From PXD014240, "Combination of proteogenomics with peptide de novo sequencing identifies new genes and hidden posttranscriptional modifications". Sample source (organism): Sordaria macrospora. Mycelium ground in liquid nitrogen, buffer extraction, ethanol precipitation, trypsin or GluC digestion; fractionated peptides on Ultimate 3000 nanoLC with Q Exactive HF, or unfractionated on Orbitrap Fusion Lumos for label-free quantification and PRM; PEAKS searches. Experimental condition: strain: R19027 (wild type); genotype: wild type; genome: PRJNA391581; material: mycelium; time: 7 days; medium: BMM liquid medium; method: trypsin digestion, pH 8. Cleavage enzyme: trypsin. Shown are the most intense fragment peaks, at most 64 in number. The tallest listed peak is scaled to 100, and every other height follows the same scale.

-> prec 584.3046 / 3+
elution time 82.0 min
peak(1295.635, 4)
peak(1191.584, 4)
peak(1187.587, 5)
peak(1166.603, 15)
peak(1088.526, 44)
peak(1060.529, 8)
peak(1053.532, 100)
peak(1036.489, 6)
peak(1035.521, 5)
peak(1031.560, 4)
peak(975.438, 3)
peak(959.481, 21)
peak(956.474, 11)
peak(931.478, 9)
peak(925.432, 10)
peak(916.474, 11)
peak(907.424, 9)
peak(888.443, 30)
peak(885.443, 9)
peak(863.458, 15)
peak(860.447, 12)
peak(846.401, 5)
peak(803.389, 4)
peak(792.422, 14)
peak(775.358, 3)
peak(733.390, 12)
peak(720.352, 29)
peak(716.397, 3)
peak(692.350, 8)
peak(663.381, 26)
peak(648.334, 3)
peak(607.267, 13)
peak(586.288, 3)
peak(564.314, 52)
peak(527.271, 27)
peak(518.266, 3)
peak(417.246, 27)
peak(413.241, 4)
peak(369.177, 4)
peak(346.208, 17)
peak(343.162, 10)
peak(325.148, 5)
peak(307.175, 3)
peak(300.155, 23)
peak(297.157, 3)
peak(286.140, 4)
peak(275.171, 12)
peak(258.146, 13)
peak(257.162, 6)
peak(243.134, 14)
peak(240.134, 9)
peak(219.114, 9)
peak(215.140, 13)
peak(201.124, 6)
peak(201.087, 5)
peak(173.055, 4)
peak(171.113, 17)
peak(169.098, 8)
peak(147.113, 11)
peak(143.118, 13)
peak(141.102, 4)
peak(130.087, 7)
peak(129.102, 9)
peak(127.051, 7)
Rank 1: GDLGIEIPAAEVFAAQK, carrying a sodium ion in place of a proton (+21.982 Da) at an undetermined site (90%)
Protein's organism: Sordaria macrospora | Observed mass: 1749.892 Da
Matched peaks:
129.102  y1-H2O
130.087  y1-NH3
141.102  int. PA-CO
143.118  int. LG-CO
147.113  y1
169.098  int. PA
171.113  int. LG
173.055  b2
201.087  int. AE
219.114  int. FA
240.134  int. PAA
257.162  y2-H2O
258.146  a3
275.171  y2
286.140  b3
300.155  int. AEV
325.148  b4-H2O
343.162  b4
346.208  y3
369.177  int. PAAE
417.246  y4
564.314  y5
607.267  b6
648.334  y12²⁺
663.381  y6
720.352  b7
733.390  y14²⁺
792.422  y7
860.447  a9
863.458  y8
888.443  b9
916.474  y9-H2O
959.481  b10
1031.560  y10
1060.529  a11
1088.526  b11
1187.587  b12